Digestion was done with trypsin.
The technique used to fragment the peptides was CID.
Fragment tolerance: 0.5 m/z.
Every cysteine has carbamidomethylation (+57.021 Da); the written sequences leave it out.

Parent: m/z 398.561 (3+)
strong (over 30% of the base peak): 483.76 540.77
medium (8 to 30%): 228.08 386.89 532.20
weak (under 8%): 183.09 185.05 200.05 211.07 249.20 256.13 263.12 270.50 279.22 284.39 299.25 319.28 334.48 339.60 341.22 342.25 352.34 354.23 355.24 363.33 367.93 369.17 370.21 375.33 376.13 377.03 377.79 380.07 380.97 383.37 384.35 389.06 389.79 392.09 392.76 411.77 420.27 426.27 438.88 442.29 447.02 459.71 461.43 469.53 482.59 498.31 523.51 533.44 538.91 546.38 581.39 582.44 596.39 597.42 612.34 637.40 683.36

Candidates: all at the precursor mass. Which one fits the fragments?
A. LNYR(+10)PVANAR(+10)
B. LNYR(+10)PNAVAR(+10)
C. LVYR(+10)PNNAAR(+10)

The answer is B, LNYR(+10)PNAVAR(+10).

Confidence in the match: high
Identified fragments:
m/z 185.05: y1+
m/z 211.07: b2-NH3+
m/z 228.08: b2+
m/z 256.13: y2+
m/z 355.24: y3+
m/z 483.76: y8++
m/z 532.20: y9-NH3++ or y9-H2O++
m/z 540.77: y9++